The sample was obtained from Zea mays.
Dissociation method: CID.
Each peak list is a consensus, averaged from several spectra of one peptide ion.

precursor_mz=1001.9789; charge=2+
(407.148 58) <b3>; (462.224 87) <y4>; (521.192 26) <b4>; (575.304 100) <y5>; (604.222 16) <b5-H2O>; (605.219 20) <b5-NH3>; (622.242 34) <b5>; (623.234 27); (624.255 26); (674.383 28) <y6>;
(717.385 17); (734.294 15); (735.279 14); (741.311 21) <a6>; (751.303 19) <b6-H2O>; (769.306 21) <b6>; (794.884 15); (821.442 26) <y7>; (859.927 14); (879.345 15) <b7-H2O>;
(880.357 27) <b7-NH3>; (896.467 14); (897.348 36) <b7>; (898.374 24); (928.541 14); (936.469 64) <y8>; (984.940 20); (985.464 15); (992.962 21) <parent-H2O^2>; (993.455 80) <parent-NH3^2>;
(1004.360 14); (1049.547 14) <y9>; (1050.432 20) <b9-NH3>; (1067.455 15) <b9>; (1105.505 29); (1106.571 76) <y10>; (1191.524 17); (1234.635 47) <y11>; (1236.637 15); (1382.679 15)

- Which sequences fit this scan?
  YNENTFQGLDFVLSEAR, probability 99%

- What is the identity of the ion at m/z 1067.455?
  It is b9 at m/z 1067.455: the first 9 residues (YNENTFQGL), charge 1+.

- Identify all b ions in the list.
  b3, b4, b5, b6, b7 and b9.